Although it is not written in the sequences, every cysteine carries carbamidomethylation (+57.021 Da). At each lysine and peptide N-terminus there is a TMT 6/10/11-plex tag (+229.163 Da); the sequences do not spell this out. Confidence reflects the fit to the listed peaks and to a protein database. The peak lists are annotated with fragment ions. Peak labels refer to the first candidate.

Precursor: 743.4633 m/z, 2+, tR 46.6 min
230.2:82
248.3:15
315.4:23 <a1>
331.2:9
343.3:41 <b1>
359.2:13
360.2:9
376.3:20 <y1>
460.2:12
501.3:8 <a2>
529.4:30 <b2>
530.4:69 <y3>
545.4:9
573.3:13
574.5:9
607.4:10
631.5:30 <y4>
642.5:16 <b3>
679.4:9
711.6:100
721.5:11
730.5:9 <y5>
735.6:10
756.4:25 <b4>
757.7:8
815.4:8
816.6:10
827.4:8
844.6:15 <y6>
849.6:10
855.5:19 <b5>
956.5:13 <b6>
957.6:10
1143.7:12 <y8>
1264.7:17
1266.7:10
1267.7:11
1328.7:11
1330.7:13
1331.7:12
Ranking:
1. LWLNVTPGK (confidence 99%)
Modified residues: only the fixed ones | Elemental formula: C65[13C]8H118N14[15N]2O16 | Calculated monoisotopic mass: 1484.9121 Da | Cleavages seen: 7 of 8 | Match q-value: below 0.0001 | From protein: Unconventional myosin-VIIb (Myo7b, Q99MZ6) | Protein positions: 1891-1899 | Taxon: Mus musculus | Order taken from the database: P7-G8

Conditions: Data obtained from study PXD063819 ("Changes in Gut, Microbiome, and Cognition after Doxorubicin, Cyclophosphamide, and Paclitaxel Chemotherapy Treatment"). The biological source of the sample is Mus musculus. Proteins were digested with trypsin. Instrument for these spectra: Orbitrap Eclipse. Fragments were measured at unit resolution, so match them within 0.5 m/z.